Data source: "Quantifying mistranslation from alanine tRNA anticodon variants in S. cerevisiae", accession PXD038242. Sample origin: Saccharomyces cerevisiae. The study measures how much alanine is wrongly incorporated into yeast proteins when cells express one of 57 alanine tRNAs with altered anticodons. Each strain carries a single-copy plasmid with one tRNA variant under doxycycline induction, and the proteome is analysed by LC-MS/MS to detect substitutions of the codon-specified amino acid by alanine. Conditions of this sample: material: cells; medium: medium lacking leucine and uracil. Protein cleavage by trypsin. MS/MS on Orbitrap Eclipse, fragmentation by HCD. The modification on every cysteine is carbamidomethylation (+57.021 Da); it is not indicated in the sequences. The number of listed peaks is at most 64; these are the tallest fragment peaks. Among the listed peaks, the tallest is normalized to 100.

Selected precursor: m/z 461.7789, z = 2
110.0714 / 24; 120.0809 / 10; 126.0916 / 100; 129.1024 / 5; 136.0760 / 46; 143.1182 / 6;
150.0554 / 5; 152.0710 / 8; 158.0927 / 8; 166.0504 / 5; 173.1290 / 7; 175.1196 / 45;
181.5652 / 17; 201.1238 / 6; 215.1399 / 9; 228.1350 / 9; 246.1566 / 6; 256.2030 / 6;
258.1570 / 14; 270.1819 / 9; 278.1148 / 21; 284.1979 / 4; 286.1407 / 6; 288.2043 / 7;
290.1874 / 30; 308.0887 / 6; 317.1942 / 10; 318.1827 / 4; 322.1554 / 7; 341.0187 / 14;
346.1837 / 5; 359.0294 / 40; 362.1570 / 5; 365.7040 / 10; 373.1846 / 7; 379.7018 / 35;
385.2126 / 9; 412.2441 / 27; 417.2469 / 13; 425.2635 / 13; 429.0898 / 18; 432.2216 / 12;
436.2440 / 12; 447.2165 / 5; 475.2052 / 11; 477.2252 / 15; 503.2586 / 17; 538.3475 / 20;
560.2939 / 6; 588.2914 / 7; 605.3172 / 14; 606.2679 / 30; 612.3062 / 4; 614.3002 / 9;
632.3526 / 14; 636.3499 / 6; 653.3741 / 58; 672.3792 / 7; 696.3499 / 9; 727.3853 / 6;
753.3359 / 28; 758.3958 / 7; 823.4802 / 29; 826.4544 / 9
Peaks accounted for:
126.0916 → imm K(ac)-17
653.3741 → y5
175.1196 → y1
823.4802 → y6
412.2441 → y6^2
110.0714 → imm H
538.3475 → y4
425.2635 → y3
385.2126 → b3
270.1819 → b2
158.0927 → y1-17
288.2043 → y2
143.1182 → imm K(ac)
636.3499 → y5-17
318.1827 → b5^2
Peptide: VK(+42.01)DIHLR (99%)
Calculated mass: 921.5396 Da
Protein: DNA-directed RNA polymerase III subunit RPC2 (RET1, P22276)
Organism: Saccharomyces cerevisiae
Residues whose order the peaks leave open: none